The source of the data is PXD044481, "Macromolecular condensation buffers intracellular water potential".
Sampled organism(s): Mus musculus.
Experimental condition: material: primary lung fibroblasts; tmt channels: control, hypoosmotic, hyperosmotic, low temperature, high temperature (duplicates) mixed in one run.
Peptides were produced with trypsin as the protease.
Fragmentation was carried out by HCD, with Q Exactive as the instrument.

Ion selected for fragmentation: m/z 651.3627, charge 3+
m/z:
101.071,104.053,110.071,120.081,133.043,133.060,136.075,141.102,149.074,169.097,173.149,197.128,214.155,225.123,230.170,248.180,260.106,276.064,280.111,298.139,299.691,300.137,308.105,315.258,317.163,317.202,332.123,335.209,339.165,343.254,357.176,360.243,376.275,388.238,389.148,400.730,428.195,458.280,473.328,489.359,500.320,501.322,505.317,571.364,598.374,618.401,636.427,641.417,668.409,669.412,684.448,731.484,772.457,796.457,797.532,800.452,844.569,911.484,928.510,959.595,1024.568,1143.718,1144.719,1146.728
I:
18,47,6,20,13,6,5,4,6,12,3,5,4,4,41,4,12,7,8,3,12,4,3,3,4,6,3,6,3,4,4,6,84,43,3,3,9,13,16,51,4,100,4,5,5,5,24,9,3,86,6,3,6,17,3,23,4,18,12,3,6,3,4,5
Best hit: (tmt)-SAIPAMQLDC(cam)FIK(tmt)
Probability: 0.99
Lower-ranked matches: none found
Mods: a TMT 6/10/11-plex tag on the N-terminus, carbamidomethylation on C10 and a TMT 6/10/11-plex tag on K13 | Theoretical neutral mass: 1951.0677 Da | Error: -0.7 ppm | Species: Mus musculus | Precursor neutral mass: 1951.066 Da | Order taken from the database: none
Interpreted peaks:
Imm-Q 101.071
Imm-M 104.053
Imm-F 120.081
Imm-C(cam) 133.043
int. PA-CO 141.102
int. PA 169.097
whole tag 230.170
int. MQ 260.106
int. DC(cam) 276.064
int. C(cam)F-CO 280.111
int. PAM 300.137
int. C(cam)F 308.105
b1 317.202
int. QLD 357.176
a2 360.243
y1 376.275
b2 388.238
int. LDC(cam) 389.148
int. PAMQ 428.195
a3 473.328
y2 489.359
b3 501.322
b4 598.374
y3 636.427
a5 641.417
b5 669.412
a6 772.457
y4 796.457
b6 800.452
y5 911.484
b7 928.510
y6 1024.568